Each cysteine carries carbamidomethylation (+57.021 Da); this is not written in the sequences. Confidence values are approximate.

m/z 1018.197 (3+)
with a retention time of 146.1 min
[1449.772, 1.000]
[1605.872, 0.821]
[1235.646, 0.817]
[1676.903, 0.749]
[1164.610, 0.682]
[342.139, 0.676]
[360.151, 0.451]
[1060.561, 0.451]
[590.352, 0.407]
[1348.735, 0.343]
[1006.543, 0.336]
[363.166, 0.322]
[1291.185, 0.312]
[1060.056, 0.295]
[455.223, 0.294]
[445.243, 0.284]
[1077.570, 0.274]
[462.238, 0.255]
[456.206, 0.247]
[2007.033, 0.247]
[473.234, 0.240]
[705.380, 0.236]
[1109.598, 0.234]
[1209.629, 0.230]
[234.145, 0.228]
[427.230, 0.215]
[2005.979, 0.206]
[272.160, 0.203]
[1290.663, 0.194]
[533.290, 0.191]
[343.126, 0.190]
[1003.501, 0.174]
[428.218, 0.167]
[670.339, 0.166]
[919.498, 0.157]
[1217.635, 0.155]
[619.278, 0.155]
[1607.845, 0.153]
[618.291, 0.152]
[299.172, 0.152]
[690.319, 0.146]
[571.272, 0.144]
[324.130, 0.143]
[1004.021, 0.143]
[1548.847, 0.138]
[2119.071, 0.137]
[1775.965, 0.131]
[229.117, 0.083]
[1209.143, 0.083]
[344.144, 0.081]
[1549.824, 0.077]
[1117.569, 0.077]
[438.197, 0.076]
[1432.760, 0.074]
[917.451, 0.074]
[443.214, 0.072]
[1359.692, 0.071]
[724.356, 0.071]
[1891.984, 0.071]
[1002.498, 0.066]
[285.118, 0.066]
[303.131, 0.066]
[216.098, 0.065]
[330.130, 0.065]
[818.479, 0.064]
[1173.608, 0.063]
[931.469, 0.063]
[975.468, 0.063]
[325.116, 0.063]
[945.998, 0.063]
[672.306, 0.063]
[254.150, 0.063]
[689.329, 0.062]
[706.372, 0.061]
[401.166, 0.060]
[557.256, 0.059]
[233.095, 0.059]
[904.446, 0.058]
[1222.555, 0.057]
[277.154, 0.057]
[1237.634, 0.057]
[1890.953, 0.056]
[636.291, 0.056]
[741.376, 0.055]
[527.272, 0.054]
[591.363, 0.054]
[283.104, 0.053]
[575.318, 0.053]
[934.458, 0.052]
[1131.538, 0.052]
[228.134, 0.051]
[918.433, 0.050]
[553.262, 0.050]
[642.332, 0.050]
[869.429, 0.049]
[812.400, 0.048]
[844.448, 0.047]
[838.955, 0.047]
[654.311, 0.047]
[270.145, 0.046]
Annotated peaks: 234.145 = y2; 590.352 = y5; 705.380 = y6; 919.498 = y8; 1006.543 = y9; 1077.570 = y10; 1164.610 = y11; 1235.646 = y12; 1348.735 = y13; 1449.772 = y14; 1548.847 = y15; 1605.872 = y16; 1676.903 = y17; 838.955 = y17++; 1775.965 = y18; 945.998 = y19++; 1003.501 = y20++; 2119.071 = y21; 1060.056 = y21++; 1109.598 = y22++; 1173.608 = y23++; 1209.143 = y24++; 1290.663 = y25++; 303.131 = b3; 360.151 = b4; 473.234 = b5; 636.291 = b6; 934.458 = b9; 1060.561 = y10-NH3; 1217.635 = y12-H2O; 1432.760 = y14-NH3; 285.118 = b3-H2O; 342.139 = b4-H2O; 343.126 = b4-NH3; 455.223 = b5-H2O; 456.206 = b5-NH3; 618.291 = b6-H2O; 619.278 = b6-NH3; 689.329 = b7-H2O; 690.319 = b7-NH3; 917.451 = b9-NH3; 445.243 = a5; 216.098 = int. NT; 228.134 = int. QV; 229.117 = int. ID; 254.150 = int. TGI-H2O; 272.160 = int. TGI; 277.154 = int. IY; 299.172 = int. AQV; 330.130 = int. DDV; 344.144 = int. IDD; 363.166 = int. YAQ; 401.166 = int. DDVA; 443.214 = int. VIDD
ID: SNTGIYAQVIDDVAGVTLASASTLDKEVSK
Assignment confidence: high
Modifications: none
Elemental formula: C131H218N34O49
Theoretical neutral mass: 3051.5612 Da
Bonds covered: 23 of 29
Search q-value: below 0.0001
From protein: Large ribosomal subunit protein uL18 (rplR, Q8DS29)
Neutral mass: 3051.569 Da
Stretches of unproven order: S1-T3, T23-L24, K26-V28, S29-K30

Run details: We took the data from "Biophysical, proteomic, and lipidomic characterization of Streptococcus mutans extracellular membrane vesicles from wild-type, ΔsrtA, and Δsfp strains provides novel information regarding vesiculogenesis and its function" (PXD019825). Biological source: Streptococcus mutans serotype C. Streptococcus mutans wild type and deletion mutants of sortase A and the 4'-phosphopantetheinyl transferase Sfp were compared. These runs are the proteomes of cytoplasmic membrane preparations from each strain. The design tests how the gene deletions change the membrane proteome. Sample details: material: cytoplasmic membrane; medium: Terleckyj defined medium; genotype: sfp deletion. enzyme=trypsin. MS instrument: Q Exactive HF.